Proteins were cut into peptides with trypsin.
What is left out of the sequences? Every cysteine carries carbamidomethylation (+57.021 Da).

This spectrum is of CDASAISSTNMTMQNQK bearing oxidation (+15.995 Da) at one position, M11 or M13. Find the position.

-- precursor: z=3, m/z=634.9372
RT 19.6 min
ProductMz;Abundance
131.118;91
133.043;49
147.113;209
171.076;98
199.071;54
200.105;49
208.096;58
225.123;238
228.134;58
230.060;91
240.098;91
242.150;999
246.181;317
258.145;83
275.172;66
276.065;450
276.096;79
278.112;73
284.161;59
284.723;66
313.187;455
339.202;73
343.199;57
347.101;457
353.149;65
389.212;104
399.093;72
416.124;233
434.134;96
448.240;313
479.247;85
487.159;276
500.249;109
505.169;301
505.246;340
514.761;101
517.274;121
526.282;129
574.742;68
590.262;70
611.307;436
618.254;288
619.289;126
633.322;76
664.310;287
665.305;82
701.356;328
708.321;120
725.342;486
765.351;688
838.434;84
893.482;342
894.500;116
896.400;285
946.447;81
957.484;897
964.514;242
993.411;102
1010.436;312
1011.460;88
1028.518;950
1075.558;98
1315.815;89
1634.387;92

The observation of y(5) at 664.310 and y(6) at 765.351 is consistent with M13 and inconsistent with M11. The site of modification is M13; the peptide is CDASAISSTNMTM(+15.99)QNQK.

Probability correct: 99%
Interpreted peaks:
  133.043 a(1)
  147.113 y(1)
  258.145 y(2)-NH3
  275.172 y(2)
  276.065 b(2)
  343.199 internal ASAI
  347.101 b(3)
  389.212 y(3)
  416.124 b(4)-H2O
  434.134 b(4)
  487.159 b(5)-H2O
  500.249 y(4)-NH3
  505.169 b(5)
  517.274 y(4)
  590.262 a(6)
  618.254 b(6)
  664.310 y(5)
  701.356 y(6)-CH4SO
  765.351 y(6)
  896.400 y(7)
  946.447 y(8)-CH4SO
  993.411 y(8)-NH3
  1010.436 y(8)
Looks chimeric with: IQAPLQNPM(+15.99)NK [z=2] - b(2) 242.150, b(3) 313.187, y(4) 505.246, y(5) 619.289, y(8) 957.484, y(9) 1028.518